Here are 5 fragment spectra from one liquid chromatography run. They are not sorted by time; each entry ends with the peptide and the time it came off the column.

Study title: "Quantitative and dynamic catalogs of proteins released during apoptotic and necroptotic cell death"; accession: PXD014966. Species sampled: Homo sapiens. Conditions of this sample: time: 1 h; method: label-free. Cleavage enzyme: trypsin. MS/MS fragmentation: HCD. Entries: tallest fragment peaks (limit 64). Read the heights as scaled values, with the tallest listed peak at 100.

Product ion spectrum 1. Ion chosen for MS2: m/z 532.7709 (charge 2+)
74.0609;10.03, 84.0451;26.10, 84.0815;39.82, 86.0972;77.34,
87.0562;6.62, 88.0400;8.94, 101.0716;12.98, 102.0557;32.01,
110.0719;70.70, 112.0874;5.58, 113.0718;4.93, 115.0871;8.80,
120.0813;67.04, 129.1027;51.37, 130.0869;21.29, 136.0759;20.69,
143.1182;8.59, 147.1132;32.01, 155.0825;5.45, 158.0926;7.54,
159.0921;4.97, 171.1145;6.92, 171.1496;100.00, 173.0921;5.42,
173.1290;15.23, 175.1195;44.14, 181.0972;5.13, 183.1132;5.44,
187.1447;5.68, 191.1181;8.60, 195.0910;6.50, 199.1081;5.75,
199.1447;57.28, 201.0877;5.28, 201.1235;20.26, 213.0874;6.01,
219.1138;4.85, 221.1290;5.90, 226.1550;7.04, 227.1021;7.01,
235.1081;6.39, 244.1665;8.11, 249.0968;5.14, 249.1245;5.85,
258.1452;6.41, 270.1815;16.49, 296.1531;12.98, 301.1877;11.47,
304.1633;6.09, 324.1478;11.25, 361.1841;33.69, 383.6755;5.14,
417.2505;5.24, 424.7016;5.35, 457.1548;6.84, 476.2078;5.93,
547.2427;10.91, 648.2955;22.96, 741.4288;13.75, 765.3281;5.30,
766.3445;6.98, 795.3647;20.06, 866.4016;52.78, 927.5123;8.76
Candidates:
- VVAFTADGER, high, 99%
Fragment assignments:
74.0609;10.03 immonium T, 84.0451;26.10 immonium E-H2O, 84.0815;39.82 ?, 86.0972;77.34 ?,
87.0562;6.62 ?, 88.0400;8.94 immonium D, 101.0716;12.98 ?, 102.0557;32.01 immonium E,
110.0719;70.70 ?, 112.0874;5.58 immonium R-NH3, 113.0718;4.93 ?, 115.0871;8.80 ?,
120.0813;67.04 immonium F, 129.1027;51.37 ?, 130.0869;21.29 ?, 136.0759;20.69 ?,
143.1182;8.59 ?, 147.1132;32.01 ?, 155.0825;5.45 ?, 158.0926;7.54 y1-NH3,
159.0921;4.97 ?, 171.1145;6.92 ?, 171.1496;100.00 a2, 173.0921;5.42 ?,
173.1290;15.23 ?, 175.1195;44.14 y1, 181.0972;5.13 ?, 183.1132;5.44 ?,
187.1447;5.68 ?, 191.1181;8.60 ?, 195.0910;6.50 ?, 199.1081;5.75 ?,
199.1447;57.28 b2, 201.0877;5.28 ?, 201.1235;20.26 ?, 213.0874;6.01 ?,
219.1138;4.85 ?, 221.1290;5.90 ?, 226.1550;7.04 ?, 227.1021;7.01 ?,
235.1081;6.39 ?, 244.1665;8.11 ?, 249.0968;5.14 ?, 249.1245;5.85 ?,
258.1452;6.41 ?, 270.1815;16.49 b3, 296.1531;12.98 ?, 301.1877;11.47 ?,
304.1633;6.09 y2, 324.1478;11.25 ?, 361.1841;33.69 y3, 383.6755;5.14 ?,
417.2505;5.24 b4, 424.7016;5.35 y8-H2O(2+), 457.1548;6.84 ?, 476.2078;5.93 y4,
547.2427;10.91 y5, 648.2955;22.96 y6, 741.4288;13.75 ?, 765.3281;5.30 ?,
766.3445;6.98 ?, 795.3647;20.06 y7, 866.4016;52.78 y8, 927.5123;8.76 ?
tR = 35.1 min

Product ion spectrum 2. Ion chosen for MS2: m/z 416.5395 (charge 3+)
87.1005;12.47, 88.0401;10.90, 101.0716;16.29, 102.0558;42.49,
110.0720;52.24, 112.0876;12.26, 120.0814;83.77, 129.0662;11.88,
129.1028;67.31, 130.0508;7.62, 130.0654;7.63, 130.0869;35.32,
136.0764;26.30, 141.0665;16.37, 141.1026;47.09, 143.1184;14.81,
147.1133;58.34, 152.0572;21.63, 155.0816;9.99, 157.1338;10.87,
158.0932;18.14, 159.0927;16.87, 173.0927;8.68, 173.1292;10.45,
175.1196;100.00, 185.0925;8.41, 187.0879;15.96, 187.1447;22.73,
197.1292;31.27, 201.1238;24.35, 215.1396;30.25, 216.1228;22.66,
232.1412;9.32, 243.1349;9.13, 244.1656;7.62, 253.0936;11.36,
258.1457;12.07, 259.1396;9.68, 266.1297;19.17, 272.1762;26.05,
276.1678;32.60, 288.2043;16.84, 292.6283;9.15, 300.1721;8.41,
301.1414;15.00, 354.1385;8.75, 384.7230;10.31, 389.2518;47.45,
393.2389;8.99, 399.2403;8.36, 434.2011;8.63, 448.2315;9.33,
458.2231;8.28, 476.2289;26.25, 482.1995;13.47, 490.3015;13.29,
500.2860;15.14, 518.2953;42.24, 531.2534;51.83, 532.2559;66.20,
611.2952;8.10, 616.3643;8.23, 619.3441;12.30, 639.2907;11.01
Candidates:
- TDHQFTELTR, high, 99%
Fragment assignments:
87.1005;12.47 ?, 88.0401;10.90 immonium D, 101.0716;16.29 immonium Q, 102.0558;42.49 immonium E,
110.0720;52.24 immonium H, 112.0876;12.26 immonium R-NH3, 120.0814;83.77 immonium F, 129.0662;11.88 ?,
129.1028;67.31 ?, 130.0508;7.62 ?, 130.0654;7.63 ?, 130.0869;35.32 ?,
136.0764;26.30 ?, 141.0665;16.37 ?, 141.1026;47.09 ?, 143.1184;14.81 ?,
147.1133;58.34 ?, 152.0572;21.63 ?, 155.0816;9.99 ?, 157.1338;10.87 ?,
158.0932;18.14 y1-NH3, 159.0927;16.87 ?, 173.0927;8.68 ?, 173.1292;10.45 ?,
175.1196;100.00 y1, 185.0925;8.41 ?, 187.0879;15.96 ?, 187.1447;22.73 ?,
197.1292;31.27 ?, 201.1238;24.35 ?, 215.1396;30.25 ?, 216.1228;22.66 ?,
232.1412;9.32 ?, 243.1349;9.13 ?, 244.1656;7.62 ?, 253.0936;11.36 ?,
258.1457;12.07 ?, 259.1396;9.68 y2-NH3, 266.1297;19.17 ?, 272.1762;26.05 ?,
276.1678;32.60 y2, 288.2043;16.84 ?, 292.6283;9.15 ?, 300.1721;8.41 ?,
301.1414;15.00 ?, 354.1385;8.75 b3, 384.7230;10.31 ?, 389.2518;47.45 y3,
393.2389;8.99 ?, 399.2403;8.36 ?, 434.2011;8.63 ?, 448.2315;9.33 ?,
458.2231;8.28 ?, 476.2289;26.25 ?, 482.1995;13.47 b4, 490.3015;13.29 ?,
500.2860;15.14 y4-H2O, 518.2953;42.24 y4, 531.2534;51.83 ?, 532.2559;66.20 ?,
611.2952;8.10 ?, 616.3643;8.23 ?, 619.3441;12.30 y5, 639.2907;11.01 ?
tR = 31.4 min

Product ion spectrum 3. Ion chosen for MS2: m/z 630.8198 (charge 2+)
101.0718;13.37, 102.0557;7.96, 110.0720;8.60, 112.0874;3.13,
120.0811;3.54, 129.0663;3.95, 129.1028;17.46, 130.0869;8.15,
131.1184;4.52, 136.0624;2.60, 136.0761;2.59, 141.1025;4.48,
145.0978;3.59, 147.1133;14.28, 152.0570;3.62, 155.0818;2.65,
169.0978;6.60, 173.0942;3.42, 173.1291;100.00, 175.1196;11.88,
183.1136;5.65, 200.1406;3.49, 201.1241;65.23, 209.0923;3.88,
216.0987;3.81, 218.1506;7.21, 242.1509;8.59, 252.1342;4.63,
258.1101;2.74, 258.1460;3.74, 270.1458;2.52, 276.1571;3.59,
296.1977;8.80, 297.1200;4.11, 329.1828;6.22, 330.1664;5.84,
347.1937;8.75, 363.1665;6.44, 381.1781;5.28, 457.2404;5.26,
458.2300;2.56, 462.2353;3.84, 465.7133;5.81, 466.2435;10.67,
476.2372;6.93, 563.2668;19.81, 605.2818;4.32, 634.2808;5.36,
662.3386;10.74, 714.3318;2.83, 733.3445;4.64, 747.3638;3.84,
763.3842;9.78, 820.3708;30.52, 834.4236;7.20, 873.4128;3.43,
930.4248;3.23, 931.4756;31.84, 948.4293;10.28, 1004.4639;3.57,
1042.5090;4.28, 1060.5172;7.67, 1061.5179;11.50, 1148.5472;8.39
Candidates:
- TVEPATVSEEAK, high, 99%
Fragment assignments:
101.0718;13.37 ?, 102.0557;7.96 immonium E, 110.0720;8.60 ?, 112.0874;3.13 ?,
120.0811;3.54 ?, 129.0663;3.95 ?, 129.1028;17.46 y1-H2O, 130.0869;8.15 y1-NH3,
131.1184;4.52 ?, 136.0624;2.60 ?, 136.0761;2.59 ?, 141.1025;4.48 PA-CO internal,
145.0978;3.59 AT-CO internal, 147.1133;14.28 y1, 152.0570;3.62 ?, 155.0818;2.65 AT-H2O internal,
169.0978;6.60 PA internal, 173.0942;3.42 AT internal, 173.1291;100.00 a2, 175.1196;11.88 ?,
183.1136;5.65 b2-H2O, 200.1406;3.49 y2-H2O, 201.1241;65.23 b2, 209.0923;3.88 ?,
216.0987;3.81 ?, 218.1506;7.21 y2, 242.1509;8.59 ?, 252.1342;4.63 PAT-H2O internal,
258.1101;2.74 ?, 258.1460;3.74 ?, 270.1458;2.52 PAT internal, 276.1571;3.59 ?,
296.1977;8.80 ?, 297.1200;4.11 ?, 329.1828;6.22 y3-H2O, 330.1664;5.84 b3,
347.1937;8.75 y3, 363.1665;6.44 ?, 381.1781;5.28 ?, 457.2404;5.26 y9-H2O(2+),
458.2300;2.56 y4-H2O, 462.2353;3.84 ?, 465.7133;5.81 ?, 466.2435;10.67 y9(2+),
476.2372;6.93 y4, 563.2668;19.81 y5, 605.2818;4.32 ?, 634.2808;5.36 ?,
662.3386;10.74 y6, 714.3318;2.83 ?, 733.3445;4.64 ?, 747.3638;3.84 ?,
763.3842;9.78 y7, 820.3708;30.52 ?, 834.4236;7.20 y8, 873.4128;3.43 ?,
930.4248;3.23 ?, 931.4756;31.84 y9, 948.4293;10.28 ?, 1004.4639;3.57 ?,
1042.5090;4.28 y10-H2O, 1060.5172;7.67 y10, 1061.5179;11.50 ?, 1148.5472;8.39 ?
tR = 27.4 min

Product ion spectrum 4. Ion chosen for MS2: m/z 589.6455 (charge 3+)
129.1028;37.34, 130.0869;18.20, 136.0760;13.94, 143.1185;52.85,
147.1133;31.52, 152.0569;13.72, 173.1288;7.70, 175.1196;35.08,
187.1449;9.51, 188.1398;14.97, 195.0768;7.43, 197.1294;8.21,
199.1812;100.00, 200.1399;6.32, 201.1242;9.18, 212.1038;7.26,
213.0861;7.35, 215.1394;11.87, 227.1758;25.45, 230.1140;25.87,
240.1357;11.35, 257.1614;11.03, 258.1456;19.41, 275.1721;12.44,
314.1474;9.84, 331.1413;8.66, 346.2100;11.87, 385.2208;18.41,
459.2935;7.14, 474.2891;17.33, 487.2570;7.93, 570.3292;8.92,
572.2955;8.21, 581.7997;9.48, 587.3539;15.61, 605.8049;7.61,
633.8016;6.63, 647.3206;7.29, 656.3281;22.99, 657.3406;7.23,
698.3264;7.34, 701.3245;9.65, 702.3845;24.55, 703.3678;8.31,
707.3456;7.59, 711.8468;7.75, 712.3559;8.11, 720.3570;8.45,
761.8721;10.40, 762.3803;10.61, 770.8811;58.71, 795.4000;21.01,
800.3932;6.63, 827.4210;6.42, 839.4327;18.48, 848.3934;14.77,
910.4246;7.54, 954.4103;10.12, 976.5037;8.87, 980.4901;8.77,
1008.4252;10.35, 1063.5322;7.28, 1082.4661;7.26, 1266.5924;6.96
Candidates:
- LITQTFSHHN[Deamidated]QLAQK, high, 98%
Fragment assignments:
129.1028;37.34 y1-H2O, 130.0869;18.20 y1-NH3, 136.0760;13.94 ?, 143.1185;52.85 ?,
147.1133;31.52 y1, 152.0569;13.72 ?, 173.1288;7.70 ?, 175.1196;35.08 ?,
187.1449;9.51 IT-CO internal, 188.1398;14.97 ?, 195.0768;7.43 ?, 197.1294;8.21 IT-H2O internal,
199.1812;100.00 a2, 200.1399;6.32 ?, 201.1242;9.18 ?, 212.1038;7.26 TQ-H2O internal,
213.0861;7.35 ?, 215.1394;11.87 IT internal, 227.1758;25.45 b2, 230.1140;25.87 TQ internal,
240.1357;11.35 ?, 257.1614;11.03 y2-H2O, 258.1456;19.41 y2-NH3, 275.1721;12.44 y2,
314.1474;9.84 ?, 331.1413;8.66 ?, 346.2100;11.87 y3, 385.2208;18.41 ?,
459.2935;7.14 y4, 474.2891;17.33 ?, 487.2570;7.93 ?, 570.3292;8.92 y5-NH3,
572.2955;8.21 ?, 581.7997;9.48 ?, 587.3539;15.61 y5, 605.8049;7.61 y10(2+),
633.8016;6.63 ?, 647.3206;7.29 y11-H2O(2+), 656.3281;22.99 y11(2+), 657.3406;7.23 ?,
698.3264;7.34 ?, 701.3245;9.65 ?, 702.3845;24.55 y6, 703.3678;8.31 ?,
707.3456;7.59 ?, 711.8468;7.75 y12-NH3(2+), 712.3559;8.11 ?, 720.3570;8.45 y12(2+),
761.8721;10.40 y13-H2O(2+), 762.3803;10.61 y13-H2O(2+)+i, 770.8811;58.71 y13(2+), 795.4000;21.01 ?,
800.3932;6.63 ?, 827.4210;6.42 y14(2+), 839.4327;18.48 y7, 848.3934;14.77 ?,
910.4246;7.54 ?, 954.4103;10.12 ?, 976.5037;8.87 y8, 980.4901;8.77 ?,
1008.4252;10.35 ?, 1063.5322;7.28 y9, 1082.4661;7.26 ?, 1266.5924;6.96 ?
tR = 35.9 min

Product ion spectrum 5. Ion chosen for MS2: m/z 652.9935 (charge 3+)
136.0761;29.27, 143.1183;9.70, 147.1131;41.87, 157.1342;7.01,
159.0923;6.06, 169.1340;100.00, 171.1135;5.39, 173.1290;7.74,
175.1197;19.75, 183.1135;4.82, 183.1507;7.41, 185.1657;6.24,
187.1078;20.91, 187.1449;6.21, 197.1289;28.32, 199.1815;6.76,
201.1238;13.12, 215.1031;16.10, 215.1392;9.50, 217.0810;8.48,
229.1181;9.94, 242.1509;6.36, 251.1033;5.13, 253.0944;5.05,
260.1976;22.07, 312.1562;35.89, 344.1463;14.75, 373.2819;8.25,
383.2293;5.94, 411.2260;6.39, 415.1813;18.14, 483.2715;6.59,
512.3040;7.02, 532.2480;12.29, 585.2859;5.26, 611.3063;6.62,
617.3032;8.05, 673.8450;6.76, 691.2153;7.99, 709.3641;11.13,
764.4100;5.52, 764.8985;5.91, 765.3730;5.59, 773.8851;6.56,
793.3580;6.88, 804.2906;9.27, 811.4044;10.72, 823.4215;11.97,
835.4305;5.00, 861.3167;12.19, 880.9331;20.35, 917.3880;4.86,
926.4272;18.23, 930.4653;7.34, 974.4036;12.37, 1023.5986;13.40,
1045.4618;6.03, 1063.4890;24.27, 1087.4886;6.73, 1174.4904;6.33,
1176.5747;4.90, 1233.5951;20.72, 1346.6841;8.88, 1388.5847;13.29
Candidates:
- PVDVEALGLHDYC[Carbamidomethyl]DIIK, high, 99%
Fragment assignments:
136.0761;29.27 immonium Y, 143.1183;9.70 LG-CO internal, 147.1131;41.87 y1, 157.1342;7.01 ?,
159.0923;6.06 ?, 169.1340;100.00 a2, 171.1135;5.39 LG internal, 173.1290;7.74 ?,
175.1197;19.75 ?, 183.1135;4.82 ?, 183.1507;7.41 ?, 185.1657;6.24 ?,
187.1078;20.91 VD-CO internal, 187.1449;6.21 y3(2+), 197.1289;28.32 b2, 199.1815;6.76 ?,
201.1238;13.12 VE-CO internal, 215.1031;16.10 VD internal, 215.1392;9.50 ?, 217.0810;8.48 ?,
229.1181;9.94 VE internal, 242.1509;6.36 ALG internal, 251.1033;5.13 ?, 253.0944;5.05 HD internal,
260.1976;22.07 y2, 312.1562;35.89 b3, 344.1463;14.75 DVE internal, 373.2819;8.25 y3,
383.2293;5.94 a4, 411.2260;6.39 b4, 415.1813;18.14 DVEA internal, 483.2715;6.59 ?,
512.3040;7.02 ?, 532.2480;12.29 y8(2+), 585.2859;5.26 ?, 611.3063;6.62 b6,
617.3032;8.05 y10(2+), 673.8450;6.76 y11(2+), 691.2153;7.99 ?, 709.3641;11.13 y12(2+),
764.4100;5.52 ?, 764.8985;5.91 ?, 765.3730;5.59 y13-NH3(2+), 773.8851;6.56 y13(2+),
793.3580;6.88 ?, 804.2906;9.27 ?, 811.4044;10.72 y6, 823.4215;11.97 y14(2+),
835.4305;5.00 ?, 861.3167;12.19 ?, 880.9331;20.35 y15(2+), 917.3880;4.86 ?,
926.4272;18.23 y7, 930.4653;7.34 y16(2+), 974.4036;12.37 ?, 1023.5986;13.40 ?,
1045.4618;6.03 ?, 1063.4890;24.27 y8, 1087.4886;6.73 ?, 1174.4904;6.33 ?,
1176.5747;4.90 y9, 1233.5951;20.72 y10, 1346.6841;8.88 y11, 1388.5847;13.29 ?
tR = 83.0 min